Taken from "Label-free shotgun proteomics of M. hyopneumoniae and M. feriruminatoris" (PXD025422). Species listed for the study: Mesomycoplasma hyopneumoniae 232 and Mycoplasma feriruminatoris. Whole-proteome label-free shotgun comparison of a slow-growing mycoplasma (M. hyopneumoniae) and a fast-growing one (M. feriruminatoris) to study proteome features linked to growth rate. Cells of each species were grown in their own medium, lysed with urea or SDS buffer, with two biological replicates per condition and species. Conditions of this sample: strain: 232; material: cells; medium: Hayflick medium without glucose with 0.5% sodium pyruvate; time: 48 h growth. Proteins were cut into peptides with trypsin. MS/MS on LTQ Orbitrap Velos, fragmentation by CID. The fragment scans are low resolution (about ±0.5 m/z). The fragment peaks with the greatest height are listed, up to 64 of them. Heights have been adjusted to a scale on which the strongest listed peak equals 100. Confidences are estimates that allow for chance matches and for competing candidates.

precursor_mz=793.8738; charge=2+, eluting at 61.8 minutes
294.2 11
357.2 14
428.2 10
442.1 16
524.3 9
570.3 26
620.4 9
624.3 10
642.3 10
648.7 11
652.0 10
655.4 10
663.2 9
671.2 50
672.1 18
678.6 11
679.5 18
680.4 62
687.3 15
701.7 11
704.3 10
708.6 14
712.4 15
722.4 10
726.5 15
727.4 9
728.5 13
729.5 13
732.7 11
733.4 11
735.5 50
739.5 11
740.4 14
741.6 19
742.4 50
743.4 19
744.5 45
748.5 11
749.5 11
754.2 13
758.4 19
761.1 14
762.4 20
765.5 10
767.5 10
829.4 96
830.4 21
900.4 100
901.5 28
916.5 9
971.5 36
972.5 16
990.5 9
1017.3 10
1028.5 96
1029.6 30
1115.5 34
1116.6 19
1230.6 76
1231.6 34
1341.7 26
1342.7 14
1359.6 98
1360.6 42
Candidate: VQEN[Deamidated]SGAASATFEFK (98%)
Mods: deamidation on N4
Elemental formula: C69H103N17O26
Calculated monoisotopic mass: 1585.7260 Da
Neutral mass: 1585.733 Da
Order taken from the database: F12-E13, F14-K15
Fragment matches: y2 294.2 | y4 570.3 | y5 671.2 | y6 742.4 | y7 829.4 | y8 900.4 | y9 971.5 | y10 1028.5 | y11 1115.5 | y12 1230.6 | y13 1359.6 | y13^2 680.4 | y14^2 744.5 | b3 357.2 | b7 687.3 | b8 758.4 | b10 916.5 | y14-H2O^2 735.5 | b8-H2O 740.4 | y5 13C 672.1 | y6 13C 743.4 | y7 13C 830.4 | y8 13C 901.5 | y9 13C 972.5 | y10 13C 1029.6 | y11 13C 1116.6 | y12 13C 1231.6 | y13 13C 1360.6